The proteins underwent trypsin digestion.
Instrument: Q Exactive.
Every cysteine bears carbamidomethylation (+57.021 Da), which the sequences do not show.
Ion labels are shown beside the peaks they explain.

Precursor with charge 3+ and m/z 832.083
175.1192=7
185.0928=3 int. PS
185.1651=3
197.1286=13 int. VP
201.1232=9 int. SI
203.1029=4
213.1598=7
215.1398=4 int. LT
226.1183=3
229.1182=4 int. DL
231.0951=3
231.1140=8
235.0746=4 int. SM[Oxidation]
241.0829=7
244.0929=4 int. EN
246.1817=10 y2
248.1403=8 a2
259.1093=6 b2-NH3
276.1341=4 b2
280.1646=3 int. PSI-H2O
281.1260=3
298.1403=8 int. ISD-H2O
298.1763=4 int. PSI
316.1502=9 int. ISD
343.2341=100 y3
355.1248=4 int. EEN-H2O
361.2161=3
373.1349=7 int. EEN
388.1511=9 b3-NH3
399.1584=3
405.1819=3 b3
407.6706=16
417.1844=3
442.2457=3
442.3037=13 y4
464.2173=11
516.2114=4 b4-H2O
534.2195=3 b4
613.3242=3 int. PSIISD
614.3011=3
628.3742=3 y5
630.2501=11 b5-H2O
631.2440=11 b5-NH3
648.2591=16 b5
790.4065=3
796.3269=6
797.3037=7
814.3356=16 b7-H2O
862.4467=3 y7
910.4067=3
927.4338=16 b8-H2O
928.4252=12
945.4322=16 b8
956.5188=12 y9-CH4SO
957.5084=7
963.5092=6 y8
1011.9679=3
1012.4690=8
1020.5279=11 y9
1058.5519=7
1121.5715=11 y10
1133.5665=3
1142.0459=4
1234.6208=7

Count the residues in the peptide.
22 residues.

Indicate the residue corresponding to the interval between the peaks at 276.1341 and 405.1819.
Here the gap is 129.0478, a match for glutamate (E) with its residue mass of 129.0426.

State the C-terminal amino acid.
Lysine (K).

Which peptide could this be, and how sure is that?
QFEENPSIISDLTGTSM[Oxidation]WVPVK - confident

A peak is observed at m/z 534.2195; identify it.
Assignment for m/z 534.2195: b4, i.e. the first 4 residues (QFEE), charge 1+.